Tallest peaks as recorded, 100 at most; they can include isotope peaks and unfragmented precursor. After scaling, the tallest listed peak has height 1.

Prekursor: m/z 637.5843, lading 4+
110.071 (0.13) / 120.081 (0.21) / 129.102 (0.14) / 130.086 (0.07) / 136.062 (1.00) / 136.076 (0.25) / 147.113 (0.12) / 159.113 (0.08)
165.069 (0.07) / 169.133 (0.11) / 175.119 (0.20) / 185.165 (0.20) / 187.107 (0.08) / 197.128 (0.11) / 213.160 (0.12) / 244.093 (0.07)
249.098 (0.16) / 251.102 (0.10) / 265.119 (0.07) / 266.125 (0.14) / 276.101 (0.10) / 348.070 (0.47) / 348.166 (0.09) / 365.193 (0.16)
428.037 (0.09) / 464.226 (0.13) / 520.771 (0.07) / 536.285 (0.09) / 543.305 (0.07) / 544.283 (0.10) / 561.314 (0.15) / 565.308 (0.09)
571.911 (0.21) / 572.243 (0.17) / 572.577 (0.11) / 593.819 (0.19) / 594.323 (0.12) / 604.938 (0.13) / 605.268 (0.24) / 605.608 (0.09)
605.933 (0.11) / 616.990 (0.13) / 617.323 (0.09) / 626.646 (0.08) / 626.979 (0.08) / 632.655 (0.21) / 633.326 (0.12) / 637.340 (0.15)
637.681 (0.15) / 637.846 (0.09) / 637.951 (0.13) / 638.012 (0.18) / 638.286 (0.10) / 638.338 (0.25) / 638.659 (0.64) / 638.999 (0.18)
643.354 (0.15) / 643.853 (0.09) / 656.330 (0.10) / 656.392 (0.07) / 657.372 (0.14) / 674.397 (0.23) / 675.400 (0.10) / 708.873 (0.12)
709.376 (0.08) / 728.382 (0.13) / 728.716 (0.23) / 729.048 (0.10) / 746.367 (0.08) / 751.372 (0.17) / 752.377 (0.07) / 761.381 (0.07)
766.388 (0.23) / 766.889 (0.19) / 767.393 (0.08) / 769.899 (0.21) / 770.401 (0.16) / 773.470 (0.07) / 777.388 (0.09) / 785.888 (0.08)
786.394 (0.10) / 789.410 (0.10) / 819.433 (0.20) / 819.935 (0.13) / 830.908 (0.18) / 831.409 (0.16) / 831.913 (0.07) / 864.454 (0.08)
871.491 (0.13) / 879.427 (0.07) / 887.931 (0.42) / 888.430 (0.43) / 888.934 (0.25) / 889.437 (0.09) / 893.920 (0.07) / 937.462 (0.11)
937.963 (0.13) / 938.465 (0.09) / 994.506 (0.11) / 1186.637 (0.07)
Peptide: QHVPVLVNEDMVGHKLGEFAATR (99%)
Chemical formula: C112H179N33O33S
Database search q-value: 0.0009
From protein: Small ribosomal subunit protein uS19 (rpsS, Q9HWD9)
Protein positions: 56-78
Protein's organism: Pseudomonas aeruginosa
Measured neutral mass: 2546.308 Da
Residues whose order the peaks leave open: Q1-H2, P4-V5, G13-K15, G17-E18, F19-T22
Fragment matches: 175.12 [y1], 565.31 [y5], 751.37 [y7], 864.45 [y8], 1186.64 [y11], 593.82 [y11 2+], 643.35 [y12 2+], 708.87 [y13 2+], 766.39 [y14 2+], 830.91 [y15 2+], 887.93 [y16 2+], 937.46 [y17 2+], 728.38 [y20 3+], 266.13 [b2], 365.19 [b3], 561.31 [b5], 674.40 [b6], 773.47 [b7], 249.10 [b2-NH3], 348.17 [b3-NH3], 543.31 [b5-H2O], 544.28 [b5-NH3], 656.39 [b6-H2O], 657.37 [b6-NH3], 633.33 [precursor-NH3 4+], 110.07 [immonium H], 120.08 [immonium F], 594.32 [y11 2+ iso1], 643.85 [y12 2+ iso1], 675.40 [b6 iso1], 709.38 [y13 2+ iso1], 728.72 [y20 3+ iso1], 729.05 [y20 3+ iso2], 752.38 [y7 iso1], 766.89 [y14 2+ iso1], 767.39 [y14 2+ iso2], 831.41 [y15 2+ iso1], 831.91 [y15 2+ iso2], 888.43 [y16 2+ iso1], 888.93 [y16 2+ iso2], 889.44 [y16 2+ iso3], 937.96 [y17 2+ iso1], 938.47 [y17 2+ iso2]

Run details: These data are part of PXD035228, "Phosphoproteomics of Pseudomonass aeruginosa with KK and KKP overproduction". Derived from Pseudomonas aeruginosa PAO1. Sample conditions: strain: PAO1; genotype: overexpression of pfkA-pfkB-pfpC (KKP) from pHERD20T; treatment: L-arabinose induction; medium: LB with ampicillin. Peptides were produced with trypsin as the protease. Recorded with HCD fragmentation (instrument: Q Exactive HF).